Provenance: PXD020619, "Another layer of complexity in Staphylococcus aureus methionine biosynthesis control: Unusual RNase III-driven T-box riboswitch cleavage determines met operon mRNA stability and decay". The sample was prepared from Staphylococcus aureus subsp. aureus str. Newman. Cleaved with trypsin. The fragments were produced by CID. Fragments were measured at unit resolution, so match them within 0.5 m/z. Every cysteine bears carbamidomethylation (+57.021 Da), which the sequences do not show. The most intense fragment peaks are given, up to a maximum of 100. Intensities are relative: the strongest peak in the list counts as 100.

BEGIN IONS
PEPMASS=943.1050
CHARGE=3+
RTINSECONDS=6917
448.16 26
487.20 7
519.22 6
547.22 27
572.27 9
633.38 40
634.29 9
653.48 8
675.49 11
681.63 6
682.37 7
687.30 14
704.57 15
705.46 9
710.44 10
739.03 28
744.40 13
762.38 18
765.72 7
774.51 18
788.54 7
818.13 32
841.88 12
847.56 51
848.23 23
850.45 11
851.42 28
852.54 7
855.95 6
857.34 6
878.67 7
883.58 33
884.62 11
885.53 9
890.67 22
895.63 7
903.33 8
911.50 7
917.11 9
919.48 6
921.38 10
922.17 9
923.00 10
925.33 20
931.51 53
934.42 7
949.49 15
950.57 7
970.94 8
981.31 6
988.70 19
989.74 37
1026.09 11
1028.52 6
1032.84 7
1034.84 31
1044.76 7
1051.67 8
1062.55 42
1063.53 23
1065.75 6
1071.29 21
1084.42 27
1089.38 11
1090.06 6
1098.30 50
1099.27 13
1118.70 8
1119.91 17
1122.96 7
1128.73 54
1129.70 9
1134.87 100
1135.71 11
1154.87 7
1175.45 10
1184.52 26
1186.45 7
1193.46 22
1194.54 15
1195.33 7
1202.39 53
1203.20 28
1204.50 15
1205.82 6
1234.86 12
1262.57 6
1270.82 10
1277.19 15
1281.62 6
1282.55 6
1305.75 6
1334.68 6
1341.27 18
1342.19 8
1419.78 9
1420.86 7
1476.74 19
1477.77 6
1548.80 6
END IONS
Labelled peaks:
519.22,y4-NH3+
572.27,b5+
633.38,y5+
634.29,y5+ M+1
653.48,y11++
687.30,b6+
704.57,y6+ or b13++
710.44,y13++
739.03,y14++
774.51,y15++
818.13,y16++
847.56,y23+++
850.45,b7+
851.42,y7+
852.54,y7+ M+1
855.95,b17++
883.58,y17++
890.67,y24+++
911.50,b18-H2O++
921.38,a8+
949.49,b8+
950.57,b8+ M+1
988.70,y8+ or b19++
989.74,y19++
1062.55,b9+ or b20++
1071.29,y20++
1098.30,b21++
1128.73,y21++
1175.45,b10-H2O+
1193.46,b10+
1194.54,b10+ M+1
1202.39,y22++
1204.50,y10+
1262.57,b11-H2O+
1270.82,y23++
1305.75,y11+
1341.27,b25++
1419.78,y13+
1420.86,y13+ M+1
1476.74,y14+
1477.77,y14+ M+1
What it could be: {"ASEHFDYVLMSAGGGTSEHFAPLFEK": 0.99}
Elemental formula: C128H183N31O40S
Explained intensity: 50%
Protein: Aspartate-semialdehyde dehydrogenase (asd, A0A0H3KGC8)
Location: 61-86
Species: Staphylococcus aureus
Stretches of unproven order: A1-S2, E18-H19, F20-A21, P22-E25